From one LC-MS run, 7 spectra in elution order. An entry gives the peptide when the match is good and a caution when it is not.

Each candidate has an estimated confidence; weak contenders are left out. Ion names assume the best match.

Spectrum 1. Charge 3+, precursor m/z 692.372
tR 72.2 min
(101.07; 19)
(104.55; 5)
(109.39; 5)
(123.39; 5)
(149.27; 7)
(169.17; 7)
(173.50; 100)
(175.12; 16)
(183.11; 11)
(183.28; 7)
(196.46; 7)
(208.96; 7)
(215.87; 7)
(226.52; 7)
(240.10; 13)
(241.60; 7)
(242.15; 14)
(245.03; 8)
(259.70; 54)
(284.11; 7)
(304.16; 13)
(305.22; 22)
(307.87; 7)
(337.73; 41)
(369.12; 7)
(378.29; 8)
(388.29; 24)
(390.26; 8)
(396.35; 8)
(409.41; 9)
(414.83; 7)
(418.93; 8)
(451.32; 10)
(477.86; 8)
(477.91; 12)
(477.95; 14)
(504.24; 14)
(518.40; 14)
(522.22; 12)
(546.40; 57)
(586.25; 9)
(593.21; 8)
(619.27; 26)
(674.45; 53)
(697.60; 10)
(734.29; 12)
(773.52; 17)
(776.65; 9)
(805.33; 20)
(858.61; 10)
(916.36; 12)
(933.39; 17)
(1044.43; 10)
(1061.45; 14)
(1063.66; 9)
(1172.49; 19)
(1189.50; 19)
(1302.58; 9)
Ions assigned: imm(Q) 101.07; y(1)+ 175.12; internal IQ 242.15; y(2)+ 304.16; tag ion 305.22; b(3)++ 337.73; y(4)+ 504.24; a(2)+ 518.40; y(9)-H2O++ 522.22; b(2)+ 546.40; y(10)-H2O++ 586.25; y(5)+ 619.27; b(3)+ 674.45; y(6)+ 734.29; b(4)+ 773.52; y(7)+ 805.33; y(8)-NH3+ 916.36; y(8)+ 933.39; y(9)-NH3+ 1044.43; y(9)+ 1061.45; y(10)-NH3+ 1172.49; y(10)+ 1189.50; y(11)+ 1302.58
Peptide candidates: {"K[TMTpro]IQVLQQQADDAEER": 0.85, "[TMTpro]-KIQVLQQQADDAEER": 0.15}
Positional isomers that this scan does not fully resolve.

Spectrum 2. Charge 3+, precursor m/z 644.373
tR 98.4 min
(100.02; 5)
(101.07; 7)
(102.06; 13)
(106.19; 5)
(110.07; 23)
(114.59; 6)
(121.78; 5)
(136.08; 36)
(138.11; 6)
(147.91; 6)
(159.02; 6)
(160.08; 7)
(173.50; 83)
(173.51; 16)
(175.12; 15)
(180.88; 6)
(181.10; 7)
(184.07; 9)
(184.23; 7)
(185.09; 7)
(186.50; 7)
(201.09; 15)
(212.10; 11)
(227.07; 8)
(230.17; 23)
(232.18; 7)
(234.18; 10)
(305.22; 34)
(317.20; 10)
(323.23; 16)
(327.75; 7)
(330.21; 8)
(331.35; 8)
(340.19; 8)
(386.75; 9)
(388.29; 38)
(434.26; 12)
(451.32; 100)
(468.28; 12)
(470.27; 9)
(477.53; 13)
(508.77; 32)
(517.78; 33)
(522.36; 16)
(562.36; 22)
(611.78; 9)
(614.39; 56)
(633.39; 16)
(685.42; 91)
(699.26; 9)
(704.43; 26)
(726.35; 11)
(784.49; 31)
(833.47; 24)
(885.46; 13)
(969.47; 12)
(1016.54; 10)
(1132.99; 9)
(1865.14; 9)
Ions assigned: imm(E) 102.06; imm(Y) 136.08; internal EA 201.09; tag ion 305.22; b(3)++ 317.20; y(1)+ 451.32; b(7)-H2O++ 508.77; b(7)++ 517.78; b(2)+ 562.36; y(2)+ 614.39; b(3)+ 633.39; y(3)+ 685.42; b(4)+ 704.43; y(4)+ 784.49; b(5)+ 833.47; b(7)-H2O+ 1016.54
Peptide candidates: {"K[TMTpro]EAAENSLVAYK[TMTpro]": 0.95}

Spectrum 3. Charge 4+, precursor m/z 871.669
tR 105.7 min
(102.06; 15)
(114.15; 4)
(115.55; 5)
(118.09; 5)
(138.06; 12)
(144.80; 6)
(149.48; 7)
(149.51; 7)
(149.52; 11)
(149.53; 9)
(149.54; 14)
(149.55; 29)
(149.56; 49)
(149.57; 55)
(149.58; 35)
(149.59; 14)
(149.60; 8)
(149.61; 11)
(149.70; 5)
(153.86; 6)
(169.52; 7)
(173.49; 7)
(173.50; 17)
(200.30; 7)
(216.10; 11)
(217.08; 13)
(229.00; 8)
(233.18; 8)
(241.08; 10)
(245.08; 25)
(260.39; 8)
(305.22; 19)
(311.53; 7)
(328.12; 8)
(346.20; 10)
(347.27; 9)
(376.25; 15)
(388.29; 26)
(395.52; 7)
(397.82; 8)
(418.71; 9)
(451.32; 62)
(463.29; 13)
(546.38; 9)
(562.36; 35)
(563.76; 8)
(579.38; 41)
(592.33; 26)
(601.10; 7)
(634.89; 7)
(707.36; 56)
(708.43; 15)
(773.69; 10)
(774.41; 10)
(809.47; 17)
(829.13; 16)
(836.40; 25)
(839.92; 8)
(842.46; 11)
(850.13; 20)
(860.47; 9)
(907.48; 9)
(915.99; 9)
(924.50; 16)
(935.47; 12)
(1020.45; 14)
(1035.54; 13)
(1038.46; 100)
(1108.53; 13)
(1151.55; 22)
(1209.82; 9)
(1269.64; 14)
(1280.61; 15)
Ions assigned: imm(E) 102.06; internal SE 217.08; internal ED 245.08; tag ion 305.22; y(3)-NH3++ 346.20; b(1)+ 376.25; y(1)+ 451.32; b(2)+ 463.29; y(2)-NH3+ 562.36; y(2)+ 579.38; b(3)+ 592.33; b(4)+ 707.36; y(3)+ 708.43; y(4)+ 809.47; b(5)+ 836.40; y(9)-H2O++ 842.46; y(5)-NH3+ 907.48; y(10)++ 915.99; y(5)+ 924.50; b(7)-H2O+ 1020.45; y(6)-H2O+ 1035.54; b(7)+ 1038.46; b(8)+ 1151.55
Peptide candidates: {"[TMTpro]-ASEDESDLEDEEEK[TMTpro]SQ[Deamidated]EDTEQK[TMTpro]": 0.75, "[TMTpro]-ASEDESDLEDEEEK[TMTpro]SQEDTEQK[TMTpro] with an M+1 precursor": 0.15}
Deamidation and a 13C precursor both add about 1 Da.

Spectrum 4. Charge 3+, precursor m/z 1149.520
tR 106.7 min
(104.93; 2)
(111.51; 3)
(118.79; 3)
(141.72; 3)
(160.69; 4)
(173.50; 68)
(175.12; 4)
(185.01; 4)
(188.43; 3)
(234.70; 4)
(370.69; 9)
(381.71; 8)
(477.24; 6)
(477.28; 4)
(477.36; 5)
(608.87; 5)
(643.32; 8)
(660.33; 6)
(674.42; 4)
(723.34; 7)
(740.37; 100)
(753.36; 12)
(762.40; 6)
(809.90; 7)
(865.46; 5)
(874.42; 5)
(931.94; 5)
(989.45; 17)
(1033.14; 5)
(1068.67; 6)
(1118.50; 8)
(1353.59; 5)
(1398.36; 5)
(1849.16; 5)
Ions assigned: y(1)+ 175.12; y(7)++ 370.69; b(4)++ 381.71; y(6)+ 643.32; b(9)++ 660.33; y(7)-NH3+ 723.34; y(7)+ 740.37; b(11)++ 753.36; b(4)+ 762.40; b(12)++ 809.90; b(13)++ 874.42; b(14)++ 931.94; b(15)++ 989.45; b(22)++ 1353.59
Peptide candidates: {"[TMTpro]-GREDGELEEGELEDDGAEEVQDPPGGQER with an M+1 precursor": 0.90}

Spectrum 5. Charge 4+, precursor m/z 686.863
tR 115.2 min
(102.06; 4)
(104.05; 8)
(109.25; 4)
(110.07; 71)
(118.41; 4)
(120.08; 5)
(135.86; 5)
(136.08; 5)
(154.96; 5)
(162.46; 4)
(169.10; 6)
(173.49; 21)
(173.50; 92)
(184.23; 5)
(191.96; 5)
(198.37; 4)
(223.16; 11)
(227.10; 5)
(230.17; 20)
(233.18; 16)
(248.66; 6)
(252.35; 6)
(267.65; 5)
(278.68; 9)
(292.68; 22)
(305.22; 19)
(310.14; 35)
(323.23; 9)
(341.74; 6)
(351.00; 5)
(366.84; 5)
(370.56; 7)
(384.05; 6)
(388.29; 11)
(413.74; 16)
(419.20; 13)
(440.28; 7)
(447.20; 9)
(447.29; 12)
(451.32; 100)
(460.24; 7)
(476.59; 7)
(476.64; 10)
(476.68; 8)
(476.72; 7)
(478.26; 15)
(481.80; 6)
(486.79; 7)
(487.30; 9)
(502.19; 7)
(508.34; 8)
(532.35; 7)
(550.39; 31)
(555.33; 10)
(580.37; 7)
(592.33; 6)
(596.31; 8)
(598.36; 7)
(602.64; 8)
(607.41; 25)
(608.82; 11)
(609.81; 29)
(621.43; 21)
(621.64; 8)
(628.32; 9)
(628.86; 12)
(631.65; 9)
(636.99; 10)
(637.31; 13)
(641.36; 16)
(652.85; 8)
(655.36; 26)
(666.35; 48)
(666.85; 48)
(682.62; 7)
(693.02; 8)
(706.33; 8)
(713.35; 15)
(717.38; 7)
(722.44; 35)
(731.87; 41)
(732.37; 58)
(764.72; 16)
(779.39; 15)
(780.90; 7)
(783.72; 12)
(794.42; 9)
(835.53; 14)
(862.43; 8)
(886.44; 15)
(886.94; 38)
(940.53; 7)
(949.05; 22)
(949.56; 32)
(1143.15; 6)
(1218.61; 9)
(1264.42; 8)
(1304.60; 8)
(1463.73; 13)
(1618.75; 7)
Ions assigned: imm(E) 102.06; imm(M) 104.05; imm(H) 110.07; tag ion 305.22; internal PPD 310.14; internal PPDH 447.20; b(2)+ 447.29; y(1)+ 451.32; y(6)++ 486.79; y(6)++ 13C 487.30; y(2)+ 550.39; y(3)+ 607.41; b(8)++ 609.81; y(9)++ 641.36; b(9)++ 666.35; b(9)++ 13C 666.85; y(4)+ 722.44; b(10)++ 731.87; b(10)++ 13C 732.37; y(5)+ 835.53; b(13)++ 886.44; b(13)++ 13C 886.94; b(8)+ 1218.61
Peptide candidates: {"[TMTpro]-AANREENEIMPPDHLN[Deamidated]GVK[TMTpro] with an M+1 precursor": 0.70, "anything else": 0.30}

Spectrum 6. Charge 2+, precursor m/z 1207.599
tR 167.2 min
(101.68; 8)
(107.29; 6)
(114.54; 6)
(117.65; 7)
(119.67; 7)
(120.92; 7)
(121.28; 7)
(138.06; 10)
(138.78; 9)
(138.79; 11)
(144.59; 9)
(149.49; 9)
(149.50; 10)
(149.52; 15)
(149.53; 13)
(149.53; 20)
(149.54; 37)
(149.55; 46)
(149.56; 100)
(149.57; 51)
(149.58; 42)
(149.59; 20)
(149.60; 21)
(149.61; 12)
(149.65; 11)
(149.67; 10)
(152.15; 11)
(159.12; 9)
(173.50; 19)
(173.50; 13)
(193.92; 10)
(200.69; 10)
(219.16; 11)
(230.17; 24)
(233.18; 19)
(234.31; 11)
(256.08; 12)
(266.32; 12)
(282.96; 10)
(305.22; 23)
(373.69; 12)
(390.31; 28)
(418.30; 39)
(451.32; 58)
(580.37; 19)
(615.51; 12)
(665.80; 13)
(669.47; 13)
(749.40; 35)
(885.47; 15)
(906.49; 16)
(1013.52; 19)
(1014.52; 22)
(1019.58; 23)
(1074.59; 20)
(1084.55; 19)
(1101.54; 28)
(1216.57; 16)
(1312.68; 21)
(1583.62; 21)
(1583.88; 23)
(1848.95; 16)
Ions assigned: tag ion 305.22; a(1)+ 390.31; b(1)+ 418.30; y(1)+ 451.32; y(2)+ 580.37; b(4)+ 749.40; y(5)+ 885.47; b(6)+ 1013.52; y(6)+ 1014.52; b(7)+ 1084.55; y(7)+ 1101.54; y(8)+ 1216.57; b(9)+ 1312.68
Peptide candidates: {"[TMTpro]-ISEDTYALDSESSMEK[TMTpro] with an M+1 precursor": 0.99}

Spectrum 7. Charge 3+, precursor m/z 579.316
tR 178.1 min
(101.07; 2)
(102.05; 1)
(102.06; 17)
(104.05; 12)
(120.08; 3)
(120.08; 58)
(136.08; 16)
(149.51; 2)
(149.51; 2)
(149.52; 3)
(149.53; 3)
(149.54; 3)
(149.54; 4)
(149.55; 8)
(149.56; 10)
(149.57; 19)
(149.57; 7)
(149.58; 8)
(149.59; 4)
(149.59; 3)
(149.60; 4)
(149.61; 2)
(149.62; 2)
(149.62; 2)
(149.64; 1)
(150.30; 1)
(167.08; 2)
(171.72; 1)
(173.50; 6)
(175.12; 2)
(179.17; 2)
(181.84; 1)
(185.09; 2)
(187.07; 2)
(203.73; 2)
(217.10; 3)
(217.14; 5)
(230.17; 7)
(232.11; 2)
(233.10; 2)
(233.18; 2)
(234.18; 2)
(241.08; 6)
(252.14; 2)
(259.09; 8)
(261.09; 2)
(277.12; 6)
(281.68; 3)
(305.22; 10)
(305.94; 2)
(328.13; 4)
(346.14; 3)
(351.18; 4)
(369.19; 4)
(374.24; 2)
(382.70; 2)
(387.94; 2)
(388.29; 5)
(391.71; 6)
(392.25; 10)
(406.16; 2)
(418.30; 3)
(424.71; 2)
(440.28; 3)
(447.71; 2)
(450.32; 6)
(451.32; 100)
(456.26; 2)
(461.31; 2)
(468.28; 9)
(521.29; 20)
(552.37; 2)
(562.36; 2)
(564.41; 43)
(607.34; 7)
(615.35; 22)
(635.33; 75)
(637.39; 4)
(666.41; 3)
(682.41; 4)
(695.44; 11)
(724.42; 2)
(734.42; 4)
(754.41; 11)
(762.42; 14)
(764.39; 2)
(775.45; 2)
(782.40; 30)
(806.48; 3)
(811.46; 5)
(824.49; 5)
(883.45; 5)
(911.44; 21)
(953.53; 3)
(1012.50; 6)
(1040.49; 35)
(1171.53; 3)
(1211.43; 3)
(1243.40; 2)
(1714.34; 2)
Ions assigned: imm(E) 102.06; imm(M) 104.05; imm(F) 120.08; internal EM-CO 233.10; internal EE-H2O 241.08; internal EE 259.09; internal EM 261.09; internal FE 277.12; tag ion 305.22; b(1)+ 392.25; internal FEE 406.16; y(1)+ 451.32; b(2)+ 521.29; y(2)+ 564.41; a(3)+ 607.34; b(3)+ 635.33; y(3)+ 695.44; a(4)+ 754.41; b(4)-H2O+ 764.39; b(4)+ 782.40; y(4)-H2O+ 806.48; y(4)+ 824.49; a(5)+ 883.45; b(5)+ 911.44; y(5)+ 953.53; a(6)+ 1012.50; b(6)+ 1040.49; b(7)+ 1171.53
Peptide candidates: {"[TMTpro]-SENFEEMLK[TMTpro] with an M+1 precursor": 0.99}

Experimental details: Species sampled: Mus musculus. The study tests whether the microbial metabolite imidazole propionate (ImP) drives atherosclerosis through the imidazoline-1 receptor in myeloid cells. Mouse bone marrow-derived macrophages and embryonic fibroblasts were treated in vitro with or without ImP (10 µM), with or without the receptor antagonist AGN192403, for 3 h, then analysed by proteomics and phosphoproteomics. Digestion protease: trypsin. Spectra from Orbitrap Fusion, fragmentation method HCD.